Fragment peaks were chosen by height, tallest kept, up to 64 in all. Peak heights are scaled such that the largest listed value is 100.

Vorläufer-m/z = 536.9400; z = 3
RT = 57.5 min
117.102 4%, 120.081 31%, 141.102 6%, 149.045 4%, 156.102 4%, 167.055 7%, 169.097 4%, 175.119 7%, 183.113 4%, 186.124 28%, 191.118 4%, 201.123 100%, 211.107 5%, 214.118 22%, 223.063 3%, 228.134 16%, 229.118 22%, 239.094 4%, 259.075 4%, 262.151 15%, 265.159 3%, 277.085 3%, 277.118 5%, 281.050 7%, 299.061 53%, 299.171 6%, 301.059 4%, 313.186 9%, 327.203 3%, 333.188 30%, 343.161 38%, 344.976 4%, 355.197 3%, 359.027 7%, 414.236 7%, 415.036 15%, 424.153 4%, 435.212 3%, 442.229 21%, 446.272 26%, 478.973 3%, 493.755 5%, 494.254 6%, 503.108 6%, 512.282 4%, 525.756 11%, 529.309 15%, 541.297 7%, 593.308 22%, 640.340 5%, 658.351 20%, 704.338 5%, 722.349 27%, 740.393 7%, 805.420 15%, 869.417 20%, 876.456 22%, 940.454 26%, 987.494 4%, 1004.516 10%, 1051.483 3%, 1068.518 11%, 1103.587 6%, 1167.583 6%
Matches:
1. DINVVQAFEM(+15.99)LASR, probability 99%
Molecular formula: C69H113N19O23S
Intensity explained: 79%
Taxon: Homo sapiens
Observed mass: 1607.798 Da
Order not shown by the fragments: D1-I2
Marked peaks: 175.119 [y1], 262.151 [y2], 333.188 [y3], 446.272 [y4], 593.308 [y5], 722.349 [y6], 869.417 [y7], 435.212 [y7++], 940.454 [y8], 1068.518 [y9], 1167.583 [y10], 229.118 [b2], 343.161 [b3], 442.229 [b4], 541.297 [b5], 740.393 [b7], 529.309 [y5-CH4SO], 658.351 [y6-CH4SO], 704.338 [y6-H2O], 805.420 [y7-CH4SO], 876.456 [y8-CH4SO], 1004.516 [y9-CH4SO], 1051.483 [y9-NH3], 525.756 [y9-H2O++], 1103.587 [y10-CH4SO], 211.107 [b2-H2O], 201.123 [a2], 414.236 [a4], 186.124 [NV-CO internal], 214.118 [NV internal], 228.134 [IN internal], 259.075 [EM(+15.99)-H2O internal], 277.085 [EM(+15.99) internal], 277.118 [FE internal], 299.171 [VQA internal], 313.186 [NVV internal], 327.203 [INV internal], 424.153 [FEM(+15.99) internal], 120.081 [immonium F]

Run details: The sample under study is from Homo sapiens. Fragmentation: HCD.